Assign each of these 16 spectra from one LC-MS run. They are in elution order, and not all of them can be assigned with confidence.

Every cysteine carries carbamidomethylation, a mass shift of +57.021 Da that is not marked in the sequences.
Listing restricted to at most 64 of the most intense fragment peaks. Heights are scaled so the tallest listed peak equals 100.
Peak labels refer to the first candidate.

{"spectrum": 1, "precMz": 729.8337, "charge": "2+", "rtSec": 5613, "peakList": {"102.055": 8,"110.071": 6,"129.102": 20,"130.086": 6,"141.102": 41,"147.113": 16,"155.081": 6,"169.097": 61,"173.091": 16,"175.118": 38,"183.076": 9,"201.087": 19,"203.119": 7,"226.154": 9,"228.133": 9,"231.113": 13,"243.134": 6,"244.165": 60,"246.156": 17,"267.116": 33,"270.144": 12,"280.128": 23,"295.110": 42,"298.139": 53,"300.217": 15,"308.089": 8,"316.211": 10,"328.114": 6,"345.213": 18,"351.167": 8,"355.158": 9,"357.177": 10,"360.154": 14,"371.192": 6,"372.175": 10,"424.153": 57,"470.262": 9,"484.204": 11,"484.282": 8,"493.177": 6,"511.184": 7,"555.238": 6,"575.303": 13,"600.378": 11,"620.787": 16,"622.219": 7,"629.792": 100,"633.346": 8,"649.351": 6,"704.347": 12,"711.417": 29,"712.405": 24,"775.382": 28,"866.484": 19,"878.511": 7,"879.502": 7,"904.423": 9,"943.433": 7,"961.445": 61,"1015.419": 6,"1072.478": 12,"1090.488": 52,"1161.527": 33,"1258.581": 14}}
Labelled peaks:
y12²⁺	629.792
AP internal	169.097
y9	961.445
y2	244.165
b3	298.139
y10	1090.488
AP-CO internal	141.102
y11	1161.527
y7	775.382
b3-H2O	280.128
y1-H2O	129.102
b2	201.087
y3	345.213
y1	147.113
y12-H2O²⁺	620.787
a2	173.091
y12	1258.581
y5	575.303
y10-H2O	1072.478
a3	270.144
y6	704.347
PAEGE internal	484.204
y8	904.423
b2-H2O	183.076
PAEG internal	355.158
y2-H2O	226.154
a1	102.055
b4-H2O	351.167
y9-H2O	943.433
b6	555.238
y1-NH3	130.086
Leading candidate: EAPAEGEAETETPK
How sure: 0.99
Monoisotopic mass: 1457.6522 Da; Species: Danio rerio

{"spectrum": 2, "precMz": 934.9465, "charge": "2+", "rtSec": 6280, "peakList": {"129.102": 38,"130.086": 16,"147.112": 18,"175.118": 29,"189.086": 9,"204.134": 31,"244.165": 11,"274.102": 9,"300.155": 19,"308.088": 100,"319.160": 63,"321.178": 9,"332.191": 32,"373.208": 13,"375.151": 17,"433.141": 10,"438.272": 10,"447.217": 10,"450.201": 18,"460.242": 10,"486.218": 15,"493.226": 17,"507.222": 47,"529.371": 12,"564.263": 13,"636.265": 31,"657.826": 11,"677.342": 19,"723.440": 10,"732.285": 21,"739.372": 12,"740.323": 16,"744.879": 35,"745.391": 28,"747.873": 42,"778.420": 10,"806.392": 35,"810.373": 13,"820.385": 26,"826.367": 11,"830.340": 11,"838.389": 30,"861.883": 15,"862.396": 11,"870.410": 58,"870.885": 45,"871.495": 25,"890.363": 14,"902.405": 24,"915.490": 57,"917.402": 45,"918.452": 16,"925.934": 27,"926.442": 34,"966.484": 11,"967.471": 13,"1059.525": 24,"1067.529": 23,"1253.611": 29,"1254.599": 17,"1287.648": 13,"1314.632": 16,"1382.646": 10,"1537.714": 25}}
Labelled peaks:
y13²⁺	747.873
y1-H2O	129.102
parent-NH3²⁺	926.442
y4	332.191
y11	1253.611
parent-H2O²⁺	925.934
b13	1537.714
b9	1059.525
y10	1067.529
ADL internal	300.155
y1	147.112
b4	375.151
y1-NH3	130.086
b16²⁺	861.883
y8	810.373
y13-NH3²⁺	739.372
y9	966.484
b15²⁺	826.367
y5	447.217
b2	189.086
SAD internal	274.102
Leading candidate: TSADLQWTRPEHDGGAK
How sure: 0.99
Monoisotopic mass: 1867.8813 Da; Species: Danio rerio

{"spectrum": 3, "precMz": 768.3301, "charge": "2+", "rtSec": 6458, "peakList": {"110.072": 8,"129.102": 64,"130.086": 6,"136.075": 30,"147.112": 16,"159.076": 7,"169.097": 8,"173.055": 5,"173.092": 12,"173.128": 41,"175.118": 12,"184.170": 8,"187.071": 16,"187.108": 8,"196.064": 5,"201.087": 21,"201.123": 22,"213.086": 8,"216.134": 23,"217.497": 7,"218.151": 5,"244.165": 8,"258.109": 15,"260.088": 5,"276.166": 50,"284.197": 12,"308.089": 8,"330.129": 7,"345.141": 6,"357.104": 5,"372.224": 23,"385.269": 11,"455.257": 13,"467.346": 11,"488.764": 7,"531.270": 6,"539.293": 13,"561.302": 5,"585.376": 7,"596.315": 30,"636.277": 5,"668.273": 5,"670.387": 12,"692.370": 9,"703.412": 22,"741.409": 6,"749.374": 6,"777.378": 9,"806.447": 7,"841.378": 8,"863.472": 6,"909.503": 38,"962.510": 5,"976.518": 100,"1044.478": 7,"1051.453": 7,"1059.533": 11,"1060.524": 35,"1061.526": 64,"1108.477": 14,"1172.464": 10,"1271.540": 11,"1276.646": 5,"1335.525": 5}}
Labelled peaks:
y1-H2O	129.102
a2	173.128
immonium Y	136.075
b2	201.123
y1	147.112
y11-CH4SO	1108.477
y12-CH4SO	1271.540
y11	1172.464
y7-CH4SO	777.378
y7	841.378
y10-CH4SO	1051.453
y1-NH3	130.086
y5-CH4SO	561.302
y12²⁺	668.273
y12	1335.525
y2	218.151
Leading candidate: TVYGGGCSEM[Oxidation]LM[Oxidation]AK
How sure: 0.90
Monoisotopic mass: 1534.6466 Da; Species: Danio rerio

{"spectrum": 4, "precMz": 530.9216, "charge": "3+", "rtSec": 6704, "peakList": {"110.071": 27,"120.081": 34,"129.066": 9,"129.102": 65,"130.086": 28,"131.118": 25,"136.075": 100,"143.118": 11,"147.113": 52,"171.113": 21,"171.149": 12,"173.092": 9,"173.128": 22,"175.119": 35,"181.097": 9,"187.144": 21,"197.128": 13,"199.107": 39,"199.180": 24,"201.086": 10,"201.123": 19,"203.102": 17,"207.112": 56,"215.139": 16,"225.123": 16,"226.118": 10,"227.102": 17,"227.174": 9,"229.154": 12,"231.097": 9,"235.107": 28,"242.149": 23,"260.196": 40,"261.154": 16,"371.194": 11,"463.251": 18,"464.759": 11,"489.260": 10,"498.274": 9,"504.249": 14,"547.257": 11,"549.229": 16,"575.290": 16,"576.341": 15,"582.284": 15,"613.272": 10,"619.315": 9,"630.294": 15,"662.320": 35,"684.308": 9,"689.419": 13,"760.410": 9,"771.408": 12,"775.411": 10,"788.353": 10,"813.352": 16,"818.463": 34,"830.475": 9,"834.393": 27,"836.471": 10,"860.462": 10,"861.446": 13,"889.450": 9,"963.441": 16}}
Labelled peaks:
immonium Y	136.075
y1-H2O	129.102
a2	207.112
y1	147.113
y2	260.196
y1-NH3	130.086
b2	235.107
immonium H	110.071
AGL internal	242.149
y11²⁺	630.294
y4-H2O	504.249
EAGL internal	371.194
y6	788.353
Leading candidate: YAPTEAGLHEM[Oxidation]DIK
How sure: 0.90
Monoisotopic mass: 1589.7396 Da; Species: Danio rerio
Probable co-eluting peptide: HQAFEAELSANQSR (3+), giving y1 175.119, y5 575.290, b5 613.272, y6 662.320, b6 684.308, b7 813.352

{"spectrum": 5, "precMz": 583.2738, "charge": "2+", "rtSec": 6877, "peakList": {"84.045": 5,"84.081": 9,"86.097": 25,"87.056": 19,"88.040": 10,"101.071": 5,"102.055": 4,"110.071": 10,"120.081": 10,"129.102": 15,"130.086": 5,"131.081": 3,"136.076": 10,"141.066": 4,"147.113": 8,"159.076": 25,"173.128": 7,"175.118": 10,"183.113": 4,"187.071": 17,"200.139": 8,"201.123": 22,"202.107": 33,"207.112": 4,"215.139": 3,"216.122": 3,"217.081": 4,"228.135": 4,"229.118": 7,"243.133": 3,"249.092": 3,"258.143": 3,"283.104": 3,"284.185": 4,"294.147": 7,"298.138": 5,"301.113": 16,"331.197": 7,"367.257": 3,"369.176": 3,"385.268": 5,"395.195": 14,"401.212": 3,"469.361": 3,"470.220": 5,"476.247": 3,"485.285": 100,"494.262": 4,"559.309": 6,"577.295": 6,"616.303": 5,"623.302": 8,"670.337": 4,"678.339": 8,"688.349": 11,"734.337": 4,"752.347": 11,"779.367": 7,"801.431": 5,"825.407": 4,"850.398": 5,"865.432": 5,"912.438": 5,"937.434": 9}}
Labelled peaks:
a2	159.076
immonium L/I	86.097
immonium N	87.056
b2	187.071
b3	301.113
y1-H2O	129.102
y3	395.195
y6	752.347
y6-CH4SO	688.349
a1	88.040
immonium K-NH3	84.081
y5	623.302
y1	147.113
y2	294.147
y3-CH4SO	331.197
y5-CH4SO	559.309
immonium E-H2O	84.045
y1-NH3	130.086
y7-CH4SO	801.431
y7	865.432
y4	494.262
immonium E	102.055
y6-H2O	734.337
b3-H2O	283.104
y4-H2O	476.247
Leading candidate: DANLEEVTM[Oxidation]K
How sure: 0.99
Monoisotopic mass: 1164.5333 Da; Species: Danio rerio
Probable co-eluting peptide: DLSAYNTPER (2+), giving y1 175.118, b2 229.118, y3 401.212, y5 616.303, y6 779.367, y7 850.398, y8 937.434

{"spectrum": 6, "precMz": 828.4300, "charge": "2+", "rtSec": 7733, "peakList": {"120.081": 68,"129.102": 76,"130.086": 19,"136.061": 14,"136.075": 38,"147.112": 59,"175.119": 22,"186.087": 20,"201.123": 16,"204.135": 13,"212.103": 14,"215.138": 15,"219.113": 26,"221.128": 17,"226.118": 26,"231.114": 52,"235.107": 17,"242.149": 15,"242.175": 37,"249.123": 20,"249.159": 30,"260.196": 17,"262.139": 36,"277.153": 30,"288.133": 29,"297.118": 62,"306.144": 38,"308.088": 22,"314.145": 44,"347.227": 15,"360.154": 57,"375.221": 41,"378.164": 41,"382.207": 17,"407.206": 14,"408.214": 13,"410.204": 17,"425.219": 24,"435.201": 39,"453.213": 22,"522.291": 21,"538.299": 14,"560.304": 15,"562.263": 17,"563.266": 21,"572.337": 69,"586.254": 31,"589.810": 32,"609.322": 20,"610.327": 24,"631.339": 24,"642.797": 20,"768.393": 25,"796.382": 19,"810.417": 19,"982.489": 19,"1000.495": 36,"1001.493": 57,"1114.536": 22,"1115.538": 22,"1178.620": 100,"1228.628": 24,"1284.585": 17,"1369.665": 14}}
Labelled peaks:
y1-H2O	129.102
y1	147.112
y1-NH3	130.086
b2-H2O	212.103
y2	204.135
Leading candidate: QTKAGTALHEAALCGK
How sure: 0.60
Next best: another sequence or form (0.40)

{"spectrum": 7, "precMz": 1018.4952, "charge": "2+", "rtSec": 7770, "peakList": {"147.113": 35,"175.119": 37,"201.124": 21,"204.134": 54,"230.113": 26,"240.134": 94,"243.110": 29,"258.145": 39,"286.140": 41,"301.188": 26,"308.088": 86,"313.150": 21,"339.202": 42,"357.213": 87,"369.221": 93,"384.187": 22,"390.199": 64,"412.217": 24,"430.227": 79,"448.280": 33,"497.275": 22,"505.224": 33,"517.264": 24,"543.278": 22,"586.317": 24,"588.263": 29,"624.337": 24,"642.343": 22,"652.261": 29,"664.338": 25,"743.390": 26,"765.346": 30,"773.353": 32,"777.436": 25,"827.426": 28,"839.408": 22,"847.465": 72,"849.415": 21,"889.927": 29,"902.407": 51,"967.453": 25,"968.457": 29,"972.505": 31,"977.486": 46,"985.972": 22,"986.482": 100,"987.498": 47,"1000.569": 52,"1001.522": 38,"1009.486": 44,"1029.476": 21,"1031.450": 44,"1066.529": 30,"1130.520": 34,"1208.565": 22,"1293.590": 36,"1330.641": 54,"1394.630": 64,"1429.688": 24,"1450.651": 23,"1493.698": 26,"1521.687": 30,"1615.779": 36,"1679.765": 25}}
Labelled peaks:
parent-CH4SO²⁺	986.482
b2-H2O	240.134
b3	357.213
y4	390.199
y12	1394.630
y2	204.134
y8	902.407
parent-H2O²⁺	1009.486
y9	1031.450
b3-H2O	339.202
VGE internal	286.140
b2	258.145
y11	1293.590
y1	147.113
y10	1130.520
y5	505.224
y7	765.346
y16²⁺	889.927
y6	652.261
y9-CH4SO isotope	968.457
y6-CH4SO	588.263
b7	743.390
y13	1493.698
y9-CH4SO	967.453
y15	1679.765
b6-H2O	624.337
y13-CH4SO	1429.688
b6	642.343
b5	543.278
VT internal	201.124
Leading candidate: EKVGEVTYVEHLM[Oxidation]DGEGK
How sure: 0.90
Monoisotopic mass: 2034.9568 Da; Species: Danio rerio

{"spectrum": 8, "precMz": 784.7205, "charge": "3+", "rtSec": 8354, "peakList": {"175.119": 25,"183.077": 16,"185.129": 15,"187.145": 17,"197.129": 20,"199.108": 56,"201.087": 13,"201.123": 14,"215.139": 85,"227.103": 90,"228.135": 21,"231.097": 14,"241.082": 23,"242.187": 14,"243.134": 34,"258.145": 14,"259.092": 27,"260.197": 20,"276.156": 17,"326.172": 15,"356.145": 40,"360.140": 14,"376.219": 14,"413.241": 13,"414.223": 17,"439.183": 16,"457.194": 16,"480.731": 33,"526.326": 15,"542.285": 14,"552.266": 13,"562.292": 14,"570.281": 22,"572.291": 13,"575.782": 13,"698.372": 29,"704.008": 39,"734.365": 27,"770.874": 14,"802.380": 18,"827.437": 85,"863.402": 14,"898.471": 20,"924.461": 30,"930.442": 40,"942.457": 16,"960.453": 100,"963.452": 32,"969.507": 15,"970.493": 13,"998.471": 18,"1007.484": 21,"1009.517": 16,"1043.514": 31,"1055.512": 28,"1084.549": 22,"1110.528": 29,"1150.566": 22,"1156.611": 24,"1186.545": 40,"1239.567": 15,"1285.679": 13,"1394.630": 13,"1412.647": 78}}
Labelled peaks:
y8	960.453
a2	215.139
y12	1412.647
y10	1186.545
EPE internal	356.145
y18³⁺	704.008
b2	243.134
y8²⁺	480.731
PEETLK internal	698.372
y18²⁺	1055.512
y6	734.365
PEETL internal	570.281
y17-NH3²⁺	998.471
y2	276.156
y16²⁺	942.457
PEET internal	457.194
y2-H2O	258.145
y13²⁺	770.874
EET internal	360.140
y7	863.402
y12-H2O	1394.630
Leading candidate: LEPEETLKPEPEPESELEEK
How sure: 0.90
Monoisotopic mass: 2351.1268 Da; Species: Danio rerio

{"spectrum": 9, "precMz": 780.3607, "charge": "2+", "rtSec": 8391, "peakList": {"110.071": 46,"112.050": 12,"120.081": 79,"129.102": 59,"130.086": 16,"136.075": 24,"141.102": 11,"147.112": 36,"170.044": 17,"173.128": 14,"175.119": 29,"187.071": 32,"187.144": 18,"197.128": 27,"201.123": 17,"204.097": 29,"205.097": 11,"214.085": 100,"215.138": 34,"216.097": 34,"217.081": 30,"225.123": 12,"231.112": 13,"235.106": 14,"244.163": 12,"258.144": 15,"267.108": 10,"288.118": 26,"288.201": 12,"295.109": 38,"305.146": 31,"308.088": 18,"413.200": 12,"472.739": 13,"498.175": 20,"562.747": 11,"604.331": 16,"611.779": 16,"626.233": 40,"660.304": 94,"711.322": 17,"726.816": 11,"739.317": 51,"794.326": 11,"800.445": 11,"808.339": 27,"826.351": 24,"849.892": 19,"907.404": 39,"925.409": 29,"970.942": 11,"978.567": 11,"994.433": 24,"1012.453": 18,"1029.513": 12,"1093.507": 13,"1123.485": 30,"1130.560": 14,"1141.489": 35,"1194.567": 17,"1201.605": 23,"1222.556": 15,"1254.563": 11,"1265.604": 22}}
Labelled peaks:
immonium F	120.081
y1-H2O	129.102
b2	295.109
y1	147.112
y11-CH4SO	1201.605
y11	1265.604
y10	1194.567
y5	604.331
y1-NH3	130.086
y2-NH3	258.144
y10-CH4SO	1130.560
b2-CH4SO	231.112
y9	1093.507
y9-CH4SO	1029.513
y7-CH4SO	800.445
Leading candidate: FM[Oxidation]ATNDLM[Oxidation]SELQK
How sure: 0.90
Monoisotopic mass: 1558.7007 Da; Species: Danio rerio

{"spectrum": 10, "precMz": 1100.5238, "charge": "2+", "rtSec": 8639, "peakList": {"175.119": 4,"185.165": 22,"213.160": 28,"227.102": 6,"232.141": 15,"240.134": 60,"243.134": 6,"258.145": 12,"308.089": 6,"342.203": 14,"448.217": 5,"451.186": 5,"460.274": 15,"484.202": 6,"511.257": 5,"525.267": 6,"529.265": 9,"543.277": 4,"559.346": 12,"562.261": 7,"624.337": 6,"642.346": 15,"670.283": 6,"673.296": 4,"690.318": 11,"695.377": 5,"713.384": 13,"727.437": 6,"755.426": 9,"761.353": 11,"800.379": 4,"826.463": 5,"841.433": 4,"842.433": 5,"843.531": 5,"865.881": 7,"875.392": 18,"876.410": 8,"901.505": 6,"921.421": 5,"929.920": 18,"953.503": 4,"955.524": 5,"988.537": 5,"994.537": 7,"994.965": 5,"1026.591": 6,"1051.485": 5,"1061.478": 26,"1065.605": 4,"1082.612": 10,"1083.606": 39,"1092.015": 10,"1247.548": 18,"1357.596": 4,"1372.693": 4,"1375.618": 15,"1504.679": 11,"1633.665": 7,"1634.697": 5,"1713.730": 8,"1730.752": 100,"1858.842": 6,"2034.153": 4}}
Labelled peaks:
y14	1730.752
EK-H2O internal	240.134
b2	213.160
y9	1061.478
a2	185.165
y15²⁺	929.920
y10	1247.548
y8	875.392
y11	1375.618
y2	232.141
b3	342.203
EK internal	258.145
y6	690.318
y7	761.353
parent-NH3²⁺	1092.015
y14-NH3	1713.730
y14²⁺	865.881
y5	562.261
LE internal	243.134
PEEQW internal	670.283
PE internal	227.102
PEEQ internal	484.202
y15	1858.842
y4	448.217
y15-NH3²⁺	921.421
y1	175.119
y6-NH3	673.296
y11-H2O	1357.596
b8	953.503
Leading candidate: VLEKPEEQWWNAQNSEGR
How sure: 0.99
Monoisotopic mass: 2199.0345 Da; Species: Danio rerio

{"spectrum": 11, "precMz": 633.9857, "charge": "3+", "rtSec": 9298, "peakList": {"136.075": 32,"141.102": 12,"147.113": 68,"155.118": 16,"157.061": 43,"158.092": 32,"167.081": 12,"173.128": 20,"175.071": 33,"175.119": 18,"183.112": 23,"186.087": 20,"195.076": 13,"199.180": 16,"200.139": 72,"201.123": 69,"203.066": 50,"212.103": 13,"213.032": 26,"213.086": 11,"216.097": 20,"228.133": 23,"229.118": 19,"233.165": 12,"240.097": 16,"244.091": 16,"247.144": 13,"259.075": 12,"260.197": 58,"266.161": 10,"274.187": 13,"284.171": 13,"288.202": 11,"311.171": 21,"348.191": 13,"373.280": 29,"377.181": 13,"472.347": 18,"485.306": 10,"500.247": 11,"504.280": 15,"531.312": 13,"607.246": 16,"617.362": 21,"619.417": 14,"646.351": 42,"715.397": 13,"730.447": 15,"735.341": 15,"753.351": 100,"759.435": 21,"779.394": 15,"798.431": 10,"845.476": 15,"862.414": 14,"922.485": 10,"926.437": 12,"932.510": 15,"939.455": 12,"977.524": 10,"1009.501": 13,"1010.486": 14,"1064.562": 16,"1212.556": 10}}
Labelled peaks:
y7	753.351
a2	200.139
y1	147.113
b2	228.133
b3-H2O	311.171
PGEGEH internal	607.246
GEG internal	244.091
y7-H2O	735.341
y10	1010.486
y7²⁺	377.181
TVF internal	348.191
y2	284.171
y9	939.455
y12	1212.556
y2-H2O	266.161
Leading candidate: NITVFLSDASVPGEGEHK
How sure: 0.90
Monoisotopic mass: 1898.9374 Da; Species: Danio rerio
Probable co-eluting peptide: VKKEEDQLSDILTEVR (3+), giving y1 175.119, y2 274.187, b4 485.306, y4 504.280, y5 617.362, y6 730.447, y7 845.476

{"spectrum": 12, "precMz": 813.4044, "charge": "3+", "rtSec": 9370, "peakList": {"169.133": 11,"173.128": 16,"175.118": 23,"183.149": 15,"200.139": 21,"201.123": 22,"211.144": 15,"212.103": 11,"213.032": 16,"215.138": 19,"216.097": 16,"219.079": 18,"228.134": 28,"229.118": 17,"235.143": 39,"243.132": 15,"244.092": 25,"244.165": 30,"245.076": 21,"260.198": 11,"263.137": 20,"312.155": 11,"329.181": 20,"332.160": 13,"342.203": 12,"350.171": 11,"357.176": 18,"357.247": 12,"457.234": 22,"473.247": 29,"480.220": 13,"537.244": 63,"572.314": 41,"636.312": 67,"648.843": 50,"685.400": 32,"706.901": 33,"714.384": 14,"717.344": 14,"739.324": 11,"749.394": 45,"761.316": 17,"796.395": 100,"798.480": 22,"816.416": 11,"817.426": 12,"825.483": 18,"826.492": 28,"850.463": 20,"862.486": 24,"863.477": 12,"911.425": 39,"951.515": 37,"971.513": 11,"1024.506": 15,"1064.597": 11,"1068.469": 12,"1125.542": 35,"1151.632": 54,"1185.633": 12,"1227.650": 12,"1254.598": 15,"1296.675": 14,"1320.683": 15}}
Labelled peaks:
y6	636.312
y5	537.244
y7	749.394
y6-CH4SO	572.314
y7-CH4SO	685.400
y5-CH4SO	473.247
y8	862.486
y1	175.118
y8-CH4SO	798.480
b2	219.079
b7	761.316
y4	480.220
b14²⁺	739.324
y3²⁺	212.103
Leading candidate: AM[Oxidation]QDAEVSKSDIGEVLLVGGM[Oxidation]TR
How sure: 0.90
Monoisotopic mass: 2437.1829 Da; Species: Danio rerio

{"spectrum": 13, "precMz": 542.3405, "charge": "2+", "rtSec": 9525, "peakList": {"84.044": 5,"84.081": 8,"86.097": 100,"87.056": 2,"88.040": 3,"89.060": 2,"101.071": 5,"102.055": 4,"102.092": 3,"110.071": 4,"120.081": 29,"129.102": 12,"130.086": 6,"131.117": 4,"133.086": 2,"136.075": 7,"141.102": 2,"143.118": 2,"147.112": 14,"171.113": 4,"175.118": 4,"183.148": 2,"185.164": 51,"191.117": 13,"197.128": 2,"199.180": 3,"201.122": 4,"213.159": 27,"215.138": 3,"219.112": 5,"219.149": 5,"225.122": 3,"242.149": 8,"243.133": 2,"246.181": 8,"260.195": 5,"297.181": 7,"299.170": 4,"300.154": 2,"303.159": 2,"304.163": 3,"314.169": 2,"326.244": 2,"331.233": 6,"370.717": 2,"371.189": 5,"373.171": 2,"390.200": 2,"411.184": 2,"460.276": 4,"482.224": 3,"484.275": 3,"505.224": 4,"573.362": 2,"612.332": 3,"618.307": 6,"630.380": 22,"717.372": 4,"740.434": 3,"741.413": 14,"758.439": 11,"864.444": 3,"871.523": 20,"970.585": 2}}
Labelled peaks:
immonium L/I	86.097
a2	185.164
b2	213.159
y6	630.380
y8	871.523
y1	147.112
y7-NH3	741.413
y1-H2O	129.102
y7	758.439
IQ internal	242.149
immonium K-NH3	84.081
y3	331.233
y1-NH3	130.086
immonium Q	101.071
y2	260.195
GLEA internal	371.189
immonium E-H2O	84.044
immonium E	102.055
y4	460.276
IQG internal	299.170
GL internal	171.113
y7-H2O	740.434
LE-CO internal	215.138
LE-H2O internal	225.122
y7-H2O²⁺	370.717
y9	970.585
GLE internal	300.154
y5	573.362
LE internal	243.133
LEA internal	314.169
GL-CO internal	143.118
b3	326.244
Leading candidate: LVIQGLEALK
How sure: 0.99
Monoisotopic mass: 1082.6699 Da; Species: Danio rerio

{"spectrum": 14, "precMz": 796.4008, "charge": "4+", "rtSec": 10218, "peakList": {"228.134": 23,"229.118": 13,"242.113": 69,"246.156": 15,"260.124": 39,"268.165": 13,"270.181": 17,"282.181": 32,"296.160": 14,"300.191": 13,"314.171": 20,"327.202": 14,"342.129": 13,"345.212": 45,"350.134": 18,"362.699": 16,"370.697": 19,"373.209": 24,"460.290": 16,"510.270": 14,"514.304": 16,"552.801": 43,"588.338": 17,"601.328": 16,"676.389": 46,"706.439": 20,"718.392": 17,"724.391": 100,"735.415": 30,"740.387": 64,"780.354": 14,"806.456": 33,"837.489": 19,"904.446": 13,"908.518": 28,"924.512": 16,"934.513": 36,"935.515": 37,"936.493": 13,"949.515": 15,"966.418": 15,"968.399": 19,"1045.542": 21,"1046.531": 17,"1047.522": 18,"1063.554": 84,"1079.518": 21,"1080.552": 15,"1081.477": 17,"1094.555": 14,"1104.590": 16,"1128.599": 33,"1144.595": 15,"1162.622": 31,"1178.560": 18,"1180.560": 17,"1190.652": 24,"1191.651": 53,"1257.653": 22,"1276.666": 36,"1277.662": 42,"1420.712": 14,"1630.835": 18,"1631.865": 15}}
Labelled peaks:
y6	724.391
b3-H2O	242.113
a4	345.212
b3	260.124
y10	1128.599
ALP internal	282.181
y8	908.518
b4	373.209
y11	1257.653
y5²⁺	314.171
y7	837.489
b21-H2O²⁺	1047.522
y14	1630.835
YEG internal	350.134
GIV internal	270.181
y6²⁺	362.699
y12	1420.712
y25³⁺	904.446
Leading candidate: TTGIVLDSGDGVSHNVPIYEGYALPHAIMR
How sure: 0.90
Monoisotopic mass: 3181.5866 Da; Species: Danio rerio
Probable co-eluting peptide: EAINVEQAFQTIAR (2+), giving y2 246.156, y4 460.290, y6 735.415, y7 806.456, y8 934.513, y9 1063.554, y10 1162.622, y11 1276.666

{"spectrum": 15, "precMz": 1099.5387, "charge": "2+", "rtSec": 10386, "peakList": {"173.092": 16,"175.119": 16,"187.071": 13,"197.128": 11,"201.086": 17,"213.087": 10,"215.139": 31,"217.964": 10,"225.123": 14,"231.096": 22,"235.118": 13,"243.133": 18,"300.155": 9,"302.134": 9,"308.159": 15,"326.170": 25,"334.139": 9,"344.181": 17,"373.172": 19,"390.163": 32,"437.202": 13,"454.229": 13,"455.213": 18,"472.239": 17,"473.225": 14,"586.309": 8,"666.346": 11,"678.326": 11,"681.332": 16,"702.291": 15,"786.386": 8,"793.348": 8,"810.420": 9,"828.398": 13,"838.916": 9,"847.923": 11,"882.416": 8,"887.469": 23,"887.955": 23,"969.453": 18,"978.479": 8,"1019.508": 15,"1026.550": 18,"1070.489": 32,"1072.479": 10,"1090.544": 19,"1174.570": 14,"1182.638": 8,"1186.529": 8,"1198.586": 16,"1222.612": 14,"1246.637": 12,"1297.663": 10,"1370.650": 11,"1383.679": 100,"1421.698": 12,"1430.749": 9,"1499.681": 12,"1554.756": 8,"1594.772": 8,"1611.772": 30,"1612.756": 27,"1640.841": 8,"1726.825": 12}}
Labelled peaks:
y13	1383.679
DIP internal	326.170
b4	373.172
y9	969.453
b5	472.239
b2	173.092
b7	702.291
b5-H2O	454.229
y16	1726.825
y6	666.346
b3	302.134
EAV internal	300.155
y15-NH3	1594.772
Leading candidate: TAEAVDDIPFGITSDDSVFAK
How sure: 0.90
Monoisotopic mass: 2197.0427 Da; Species: Danio rerio

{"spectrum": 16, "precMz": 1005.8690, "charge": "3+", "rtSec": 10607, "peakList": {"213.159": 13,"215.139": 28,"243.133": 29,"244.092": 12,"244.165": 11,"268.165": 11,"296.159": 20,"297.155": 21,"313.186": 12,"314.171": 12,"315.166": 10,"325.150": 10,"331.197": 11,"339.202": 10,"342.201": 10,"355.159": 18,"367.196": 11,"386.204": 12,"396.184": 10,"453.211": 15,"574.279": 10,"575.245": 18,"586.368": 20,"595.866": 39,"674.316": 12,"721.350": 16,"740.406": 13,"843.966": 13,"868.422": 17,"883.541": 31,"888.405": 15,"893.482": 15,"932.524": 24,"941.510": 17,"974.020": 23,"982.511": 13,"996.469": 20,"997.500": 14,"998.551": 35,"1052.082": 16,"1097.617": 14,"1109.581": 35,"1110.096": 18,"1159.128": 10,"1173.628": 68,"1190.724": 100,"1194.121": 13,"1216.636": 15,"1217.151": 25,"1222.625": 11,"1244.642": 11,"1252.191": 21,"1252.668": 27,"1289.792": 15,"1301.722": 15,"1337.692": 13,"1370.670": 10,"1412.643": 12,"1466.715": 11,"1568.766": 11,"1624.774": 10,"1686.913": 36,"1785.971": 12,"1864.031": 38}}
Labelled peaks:
y10	1173.628
y16	1686.913
y21²⁺	1109.581
b2	243.133
a2	215.139
y5	586.368
b3-H2O	296.159
y18-NH3²⁺	941.510
y20²⁺	1052.082
y23²⁺	1216.636
y17²⁺	893.482
y11	1301.722
y16²⁺	843.966
b3	314.171
y17	1785.971
b4-H2O	367.196
y22²⁺	1159.128
y6-H2O²⁺	342.201
Leading candidate: ELAAQADVDGFLVGGASLKPEFVDIINAR
How sure: 0.90
Monoisotopic mass: 3014.5713 Da; Species: Danio rerio

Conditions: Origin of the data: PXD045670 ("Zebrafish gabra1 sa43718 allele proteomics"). Sample organism: Danio rerio. Proteins were cut into peptides with trypsin. The instrument was Q Exactive.